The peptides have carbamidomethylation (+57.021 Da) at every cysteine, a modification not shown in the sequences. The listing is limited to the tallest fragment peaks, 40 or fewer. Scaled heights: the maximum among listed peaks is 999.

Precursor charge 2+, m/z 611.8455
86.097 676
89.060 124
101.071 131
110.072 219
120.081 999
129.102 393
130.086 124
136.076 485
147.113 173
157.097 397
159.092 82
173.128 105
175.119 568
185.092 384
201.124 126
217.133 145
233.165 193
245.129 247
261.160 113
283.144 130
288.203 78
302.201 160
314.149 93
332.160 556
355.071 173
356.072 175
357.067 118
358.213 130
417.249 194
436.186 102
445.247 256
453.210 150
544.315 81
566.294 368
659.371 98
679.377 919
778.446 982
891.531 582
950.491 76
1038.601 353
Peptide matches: {"SPFLVIIYDR": "99%"}
Chemical formula: C59H91N13O15; Monoisotopic mass: 1221.6758 Da; Matched intensity: 78%; Peptide ends: one end was not made by the enzyme
Labelled peaks:
- imm(L/I), 86.097
- imm(F), 120.081
- imm(Y), 136.076
- a2, 157.097
- y1, 175.119
- b2, 185.092
- int PF-CO, 217.133
- int FL-CO, 233.165
- int PF, 245.129
- int FL, 261.160
- b3-H2O, 314.149
- b3, 332.160
- int PFL, 358.213
- a4, 417.249
- y3-NH3, 436.186
- b4, 445.247
- y3, 453.210
- b5, 544.315
- y4, 566.294
- y5, 679.377
- y6, 778.446
- y7, 891.531
- y8, 1038.601

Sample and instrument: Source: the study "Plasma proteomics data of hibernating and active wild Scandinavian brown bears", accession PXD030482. Sample species: Ursus arctos arctos. Recorded for this sample: material: blood plasma (EDTA); extract: 50K MWCO filter permeate. Digestion protease: trypsin. Which instrument and fragmentation? Q Exactive HF and HCD.